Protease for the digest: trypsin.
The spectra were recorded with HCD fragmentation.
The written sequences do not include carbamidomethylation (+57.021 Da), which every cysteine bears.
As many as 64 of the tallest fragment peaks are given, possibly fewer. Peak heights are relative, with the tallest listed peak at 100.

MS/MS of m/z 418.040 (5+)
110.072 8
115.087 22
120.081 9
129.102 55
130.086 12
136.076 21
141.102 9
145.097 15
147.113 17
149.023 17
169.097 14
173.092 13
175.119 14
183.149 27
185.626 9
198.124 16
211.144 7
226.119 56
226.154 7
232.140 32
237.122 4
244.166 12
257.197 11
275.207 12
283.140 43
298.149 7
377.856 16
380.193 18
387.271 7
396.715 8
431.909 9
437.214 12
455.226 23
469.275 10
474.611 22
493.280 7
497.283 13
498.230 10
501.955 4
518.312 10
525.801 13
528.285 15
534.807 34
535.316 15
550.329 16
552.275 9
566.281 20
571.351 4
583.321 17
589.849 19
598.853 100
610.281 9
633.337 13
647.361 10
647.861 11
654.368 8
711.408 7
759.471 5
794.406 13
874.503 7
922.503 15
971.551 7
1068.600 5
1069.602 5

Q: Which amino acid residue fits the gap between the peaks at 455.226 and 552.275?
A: That is a gap of 97.049, so it matches proline (P) (residue mass 97.053).

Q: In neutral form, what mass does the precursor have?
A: 2085.164 Da = 5 × (m/z − 1.00728).

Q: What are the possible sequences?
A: {"ATPANPLPQPPKDGDAIKKK": "firm, 99%"}

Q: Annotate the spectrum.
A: 129.102 is y1-H2O, 130.086 is y1-NH3, 145.097 is a2, 147.113 is y1, 173.092 is b2, 257.197 is y2-H2O, 275.207 is y2, 283.140 is int PAN, 380.193 is int PANP, 437.214 is b5-H2O, 455.226 is b5, 474.611 is y13³⁺, 493.280 is y9-NH3²⁺, 550.329 is y10²⁺, 552.275 is b6, 589.849 is y11-H2O²⁺, 598.853 is y11²⁺, 610.281 is int PPKDGD, 647.361 is b19³⁺, 654.368 is y12-NH3²⁺, 711.408 is y13²⁺, 759.471 is y7, 874.503 is y8

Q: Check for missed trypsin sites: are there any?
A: n = 3; after K12, K18 and K19.